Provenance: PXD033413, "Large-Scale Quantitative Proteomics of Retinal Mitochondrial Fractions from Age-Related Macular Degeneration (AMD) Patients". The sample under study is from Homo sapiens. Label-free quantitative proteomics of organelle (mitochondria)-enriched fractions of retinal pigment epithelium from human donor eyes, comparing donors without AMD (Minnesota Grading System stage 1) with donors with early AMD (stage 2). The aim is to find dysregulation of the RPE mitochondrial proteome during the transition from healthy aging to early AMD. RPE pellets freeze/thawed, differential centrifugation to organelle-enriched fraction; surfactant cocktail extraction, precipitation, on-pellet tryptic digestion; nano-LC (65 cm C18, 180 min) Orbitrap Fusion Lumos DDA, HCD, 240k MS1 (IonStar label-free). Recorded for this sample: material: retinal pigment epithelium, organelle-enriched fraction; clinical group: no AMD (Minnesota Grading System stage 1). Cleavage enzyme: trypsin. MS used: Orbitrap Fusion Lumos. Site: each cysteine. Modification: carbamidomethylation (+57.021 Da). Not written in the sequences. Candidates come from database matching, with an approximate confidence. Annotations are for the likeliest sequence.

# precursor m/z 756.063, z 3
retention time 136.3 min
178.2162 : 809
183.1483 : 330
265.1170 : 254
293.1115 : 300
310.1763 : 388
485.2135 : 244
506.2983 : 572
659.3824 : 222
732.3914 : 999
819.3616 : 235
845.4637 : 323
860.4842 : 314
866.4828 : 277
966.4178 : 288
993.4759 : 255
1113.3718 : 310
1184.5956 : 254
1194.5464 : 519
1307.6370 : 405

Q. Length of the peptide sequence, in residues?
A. 18 residues long.

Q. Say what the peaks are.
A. 732.3914 y_6 | 506.2983 y_4 | 1194.5464 b_9 | 1307.6370 b_10 | 310.1763 y_2 | 845.4637 y_14^2 | 860.4842 y_7 | 293.1115 b_2 | 966.4178 b_7 | 265.1170 a_2 | 819.3616 b_6

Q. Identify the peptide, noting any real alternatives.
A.
1. YEFHLEFLDLVKPEPVYK (0.99)